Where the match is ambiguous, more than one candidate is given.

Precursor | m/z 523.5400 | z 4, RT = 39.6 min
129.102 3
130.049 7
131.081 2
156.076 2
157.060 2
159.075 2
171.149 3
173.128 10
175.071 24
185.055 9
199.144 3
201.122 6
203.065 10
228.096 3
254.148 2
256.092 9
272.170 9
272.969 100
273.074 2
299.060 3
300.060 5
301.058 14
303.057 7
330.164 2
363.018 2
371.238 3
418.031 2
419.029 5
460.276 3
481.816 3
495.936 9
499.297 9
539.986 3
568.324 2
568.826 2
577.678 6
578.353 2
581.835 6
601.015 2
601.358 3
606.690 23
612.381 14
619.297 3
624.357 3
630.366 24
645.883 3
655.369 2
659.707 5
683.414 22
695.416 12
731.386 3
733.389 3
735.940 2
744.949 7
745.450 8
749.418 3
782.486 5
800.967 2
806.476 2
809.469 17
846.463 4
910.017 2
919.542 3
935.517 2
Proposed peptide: DSASLEVVKKDHVALQVPR, fairly high
Precursor error: -8.4 ppm
Explained intensity: 55%
Bonds covered: 15 of 18
Protein: Protein chibby homolog 2 (CBY2, Q8NA61)
Position in protein: 222-240
Taxon: Homo sapiens
Measured neutral mass: 2090.131 Da
Labelled peaks: int. SA-CO (131.081) | int. SA (159.075) | int. VV-CO (171.149) | int. SL-CO (173.128) | a2 (175.071) | b2-H2O (185.055) | int. VV (199.144) | int. SL (201.122) | b2 (203.065) | b3-H2O (256.092) | y2 (272.170) | int. SLE (330.164) | y3 (371.238) | y8 2+ (460.276) | y4 (499.297) | y14 3+ (539.986) | y15 3+ (577.678) | y10 2+ (581.835) | y16 3+ (606.690) | y5 (612.381) | y17 3+ (630.366) | y11 2+ (645.883) | y6 (683.414) | y12 2+ (695.416) | b14-H2O 2+ (731.386) | y13-H2O 2+ (735.940) | y13 2+ (744.949) | y13 2+ iso1 (745.450) | y7 (782.486) | y14-NH3 2+ (800.967) | y14 2+ (809.469) | y8 (919.542)

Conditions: Organism(s): Homo sapiens. The proteins had been digested by trypsin. The data were collected using HCD fragmentation.